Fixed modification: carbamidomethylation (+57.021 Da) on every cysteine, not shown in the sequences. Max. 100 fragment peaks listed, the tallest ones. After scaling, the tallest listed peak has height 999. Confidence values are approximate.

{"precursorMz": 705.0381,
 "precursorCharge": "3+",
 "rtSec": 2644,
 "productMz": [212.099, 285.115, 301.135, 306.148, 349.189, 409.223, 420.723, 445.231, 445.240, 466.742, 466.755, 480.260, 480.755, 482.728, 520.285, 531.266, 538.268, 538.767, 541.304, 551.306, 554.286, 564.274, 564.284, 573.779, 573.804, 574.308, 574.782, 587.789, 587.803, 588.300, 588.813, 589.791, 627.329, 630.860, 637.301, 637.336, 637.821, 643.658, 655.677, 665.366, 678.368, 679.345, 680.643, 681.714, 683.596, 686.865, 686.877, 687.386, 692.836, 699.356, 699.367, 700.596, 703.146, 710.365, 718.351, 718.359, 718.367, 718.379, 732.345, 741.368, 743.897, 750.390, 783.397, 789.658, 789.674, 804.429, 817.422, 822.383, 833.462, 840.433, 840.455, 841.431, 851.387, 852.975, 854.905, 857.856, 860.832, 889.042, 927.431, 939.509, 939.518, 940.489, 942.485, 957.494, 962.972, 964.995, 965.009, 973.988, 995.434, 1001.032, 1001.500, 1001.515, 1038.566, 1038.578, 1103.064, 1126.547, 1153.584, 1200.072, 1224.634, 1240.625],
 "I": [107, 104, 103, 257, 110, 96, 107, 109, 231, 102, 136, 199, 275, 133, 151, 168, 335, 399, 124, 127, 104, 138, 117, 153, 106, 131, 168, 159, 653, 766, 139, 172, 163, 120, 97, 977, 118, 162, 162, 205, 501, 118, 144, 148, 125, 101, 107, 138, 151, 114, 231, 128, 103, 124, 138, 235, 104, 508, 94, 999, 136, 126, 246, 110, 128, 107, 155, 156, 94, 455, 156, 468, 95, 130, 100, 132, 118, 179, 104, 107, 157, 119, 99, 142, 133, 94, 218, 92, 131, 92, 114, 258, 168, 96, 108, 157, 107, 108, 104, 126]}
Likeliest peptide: LAAERHPNADVVVNFASFR
Match probability: 99%
Other contenders: none in contention
Modified residues: none
Monoisotopic mass: 2112.0865 Da
Intensity explained: 43%
Bond coverage: 12 of 18
Observed mass: 2112.092 Da
Stretches of unproven order: L1-A2, A3-R5, P7-N8, S17-R19
Peaks accounted for: 409.223 = y3; 420.723 = y7(2+); 445.231 = b8(2+); 480.260 = y4; 480.755 = b9(2+); 538.268 = b10(2+); 538.767 = b10(2+) 13C; 541.304 = b5; 587.803 = b11(2+); 588.300 = b11(2+) 13C; 627.329 = y5; 637.336 = b12(2+); 678.368 = b6; 686.865 = b13(2+); 699.356 = parent-NH3(3+); 718.367 = y13(2+); 741.368 = y6; 743.897 = b14(2+); 817.422 = b15(2+); 840.433 = y7; 841.431 = y7 13C; 939.509 = y8; 942.485 = b9-H2O; 964.995 = y17(2+); 1038.578 = y9; 1153.584 = y10; 1224.634 = y11

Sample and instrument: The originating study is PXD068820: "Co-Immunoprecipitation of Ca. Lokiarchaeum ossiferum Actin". The sample derives from Candidatus Lokiarchaeum ossiferum. Sample details: material: formaldehyde-crosslinked cell lysate; treatment: anti-Lokiactin antibody pull-down; extract: immunoprecipitation, on-bead digest. Protein cleavage by trypsin. The instrument used was timsTOF HT.